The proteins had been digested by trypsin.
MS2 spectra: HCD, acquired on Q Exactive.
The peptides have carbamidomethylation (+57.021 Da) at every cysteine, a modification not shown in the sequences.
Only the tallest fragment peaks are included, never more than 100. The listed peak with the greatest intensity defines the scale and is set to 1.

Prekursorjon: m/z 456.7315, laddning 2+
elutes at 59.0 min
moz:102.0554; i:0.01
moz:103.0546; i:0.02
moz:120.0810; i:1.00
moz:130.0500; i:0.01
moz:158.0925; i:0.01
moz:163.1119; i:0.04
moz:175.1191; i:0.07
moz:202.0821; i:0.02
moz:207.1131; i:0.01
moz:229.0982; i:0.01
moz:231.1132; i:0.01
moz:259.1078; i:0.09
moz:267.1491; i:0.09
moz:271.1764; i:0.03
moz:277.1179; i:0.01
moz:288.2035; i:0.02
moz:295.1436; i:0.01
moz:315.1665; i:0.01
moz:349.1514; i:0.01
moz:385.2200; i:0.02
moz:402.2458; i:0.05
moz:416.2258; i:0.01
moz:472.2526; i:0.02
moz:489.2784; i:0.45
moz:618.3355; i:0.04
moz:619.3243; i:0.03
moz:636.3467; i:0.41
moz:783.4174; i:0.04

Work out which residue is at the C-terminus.
Arginine, i.e. R.

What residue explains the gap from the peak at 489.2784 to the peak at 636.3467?
The separation is 147.0683, consistent with phenylalanine (F) at residue mass 147.0684.

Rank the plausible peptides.
[Acetyl]-SFFSNLR
ID confidence: 99%

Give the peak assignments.
175.1191 [y1] | 288.2035 [y2] | 402.2458 [y3] | 489.2784 [y4] | 636.3467 [y5] | 783.4174 [y6] | 130.0500 [b1] | 277.1179 [b2] | 158.0925 [y1-NH3] | 271.1764 [y2-NH3] | 385.2200 [y3-NH3] | 472.2526 [y4-NH3] | 618.3355 [y5-H2O] | 619.3243 [y5-NH3] | 259.1078 [b2-H2O] | 102.0554 [a1] | 202.0821 [internal SN] | 267.1491 [internal FF-CO] | 295.1436 [internal FF] | 315.1665 [internal SNL] | 349.1514 [internal FSN] | 120.0810 [Imm-F]

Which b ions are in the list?
b1 and b2.

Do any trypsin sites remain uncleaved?
No.

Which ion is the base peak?
That peak, m/z 120.0810, is Imm-F: the immonium ion of phenylalanine.

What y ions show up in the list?
y1, y2, y3, y4, y5 and y6.